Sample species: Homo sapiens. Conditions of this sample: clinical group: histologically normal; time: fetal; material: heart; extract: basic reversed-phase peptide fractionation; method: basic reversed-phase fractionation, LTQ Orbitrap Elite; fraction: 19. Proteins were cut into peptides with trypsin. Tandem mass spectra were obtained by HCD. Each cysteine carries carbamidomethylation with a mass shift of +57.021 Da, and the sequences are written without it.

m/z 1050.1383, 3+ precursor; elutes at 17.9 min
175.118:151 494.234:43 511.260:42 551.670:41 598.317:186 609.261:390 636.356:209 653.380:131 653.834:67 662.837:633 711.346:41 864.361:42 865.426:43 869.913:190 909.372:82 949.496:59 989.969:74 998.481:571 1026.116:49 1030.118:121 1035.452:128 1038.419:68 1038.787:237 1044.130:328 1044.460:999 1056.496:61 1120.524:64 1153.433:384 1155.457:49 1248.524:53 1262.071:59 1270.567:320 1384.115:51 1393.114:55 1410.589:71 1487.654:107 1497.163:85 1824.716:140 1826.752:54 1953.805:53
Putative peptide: [-17.0265]-QPREDGNEEDKENQGDETQGQQPPQRR
Confidence: 90%
Next best: none
Modified residues: cyclisation to pyroglutamate on the N-terminus
Bonds covered: 10 of 26
Protein match: Y-box-binding protein 1 (YBX1, P67809)
Location: 254-280
Observed mass: 3147.393 Da
Residues the ladder does not order: Q1-E4, G6-E8, K11-E12, N13-D16, T18-Q22, P23-R26
Assigned peaks:
  175.118 y1
  653.380 y5
  598.317 y10²⁺
  662.837 y11²⁺
  869.913 y15²⁺
  998.481 y17²⁺
  1120.524 y19²⁺
  1270.567 y22²⁺
  494.234 b4
  609.261 b5
  909.372 b8
  1038.419 b9
  1153.433 b10
  1410.589 b12
  1824.716 b16
  1248.524 b22²⁺
  1487.654 b26²⁺
  636.356 y5-NH3
  949.496 y8-NH3
  653.834 y11-H2O²⁺
  711.346 y12-H2O²⁺
  989.969 y17-NH3²⁺
  1262.071 y22-NH3²⁺
  1384.115 y24-NH3²⁺
  1044.130 prec-H2O³⁺
  1044.460 prec-NH3³⁺